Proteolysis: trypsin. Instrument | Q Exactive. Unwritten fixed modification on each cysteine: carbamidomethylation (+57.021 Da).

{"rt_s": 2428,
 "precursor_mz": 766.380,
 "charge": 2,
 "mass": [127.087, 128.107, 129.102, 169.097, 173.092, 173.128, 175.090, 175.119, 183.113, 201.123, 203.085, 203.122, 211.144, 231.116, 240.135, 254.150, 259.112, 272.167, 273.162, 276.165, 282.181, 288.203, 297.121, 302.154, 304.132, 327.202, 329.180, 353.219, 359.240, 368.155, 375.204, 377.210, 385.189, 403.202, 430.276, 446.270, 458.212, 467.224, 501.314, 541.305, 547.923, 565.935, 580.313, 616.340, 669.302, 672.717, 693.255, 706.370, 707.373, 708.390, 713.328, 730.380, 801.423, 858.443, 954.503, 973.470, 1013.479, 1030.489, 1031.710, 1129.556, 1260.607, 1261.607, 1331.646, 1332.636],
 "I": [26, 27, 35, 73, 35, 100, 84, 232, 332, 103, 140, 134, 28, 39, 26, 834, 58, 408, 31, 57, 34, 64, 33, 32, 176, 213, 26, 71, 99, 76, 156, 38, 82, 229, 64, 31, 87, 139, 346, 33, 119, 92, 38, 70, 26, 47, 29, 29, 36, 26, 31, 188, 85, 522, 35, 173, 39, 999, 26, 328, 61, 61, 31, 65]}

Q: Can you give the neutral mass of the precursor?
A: It comes to 1530.745 Da, via (m/z − 1.00728) × 2.

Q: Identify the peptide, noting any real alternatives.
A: VTAMVGDGANDAAAIR
P(correct): 0.99

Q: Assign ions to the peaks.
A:
internal-TA 173.092
a2 173.128
internal-AM-28 175.090
y1 175.119
b2-18 183.113
b2 201.123
internal-AM 203.085
internal-MV-28 203.122
internal-MV 231.116
b3-18 254.150
y2 288.203
internal-AMV 302.154
internal-TAM 304.132
internal-AAAI 327.202
y3 359.240
a4 375.204
b4-18 385.189
b4 403.202
y4 430.276
y5 501.314
y6 616.340
b8-18 713.328
y7 730.380
y8 801.423
y9 858.443
y10 973.470
y11-17 1013.479
y11 1030.489
y12 1129.556
y13 1260.607
y13 13C 1261.607
y14 1331.646

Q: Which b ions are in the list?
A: b2 and b4.

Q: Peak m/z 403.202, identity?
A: m/z 403.202: b4, the first 4 residues (VTAM), charge 1+.